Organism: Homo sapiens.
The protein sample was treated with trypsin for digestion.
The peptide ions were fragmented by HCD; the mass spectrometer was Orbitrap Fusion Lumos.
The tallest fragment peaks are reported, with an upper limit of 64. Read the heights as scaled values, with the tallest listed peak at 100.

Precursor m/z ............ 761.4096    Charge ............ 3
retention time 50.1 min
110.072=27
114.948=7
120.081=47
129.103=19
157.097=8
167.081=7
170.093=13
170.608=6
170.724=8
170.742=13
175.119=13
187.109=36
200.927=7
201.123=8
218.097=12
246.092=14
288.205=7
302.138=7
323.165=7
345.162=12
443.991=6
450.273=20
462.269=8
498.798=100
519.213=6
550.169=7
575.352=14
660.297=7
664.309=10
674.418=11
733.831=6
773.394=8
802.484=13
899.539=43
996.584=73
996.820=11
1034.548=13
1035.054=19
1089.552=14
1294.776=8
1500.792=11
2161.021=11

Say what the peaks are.
175.119 is y1 | 187.109 is int. VS | 201.123 is int. SL | 218.097 is a2 | 246.092 is b2 | 288.205 is y2 | 302.138 is int. VSD | 345.162 is b3 | 450.273 is y8^2 | 462.269 is y4 | 498.798 is y9^2 | 575.352 is y5 | 660.297 is b6 | 674.418 is y6 | 773.394 is b7 | 802.484 is y7 | 899.539 is y8 | 996.584 is y9

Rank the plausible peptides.
NMVSDLLTDPSLPPQVISSLR
Probability correct: 0.99
Runners-up: none found

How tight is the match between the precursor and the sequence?
The calculated value is m/z 761.4069, and the resulting error is +3.6 ppm.

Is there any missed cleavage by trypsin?
Zero missed sites.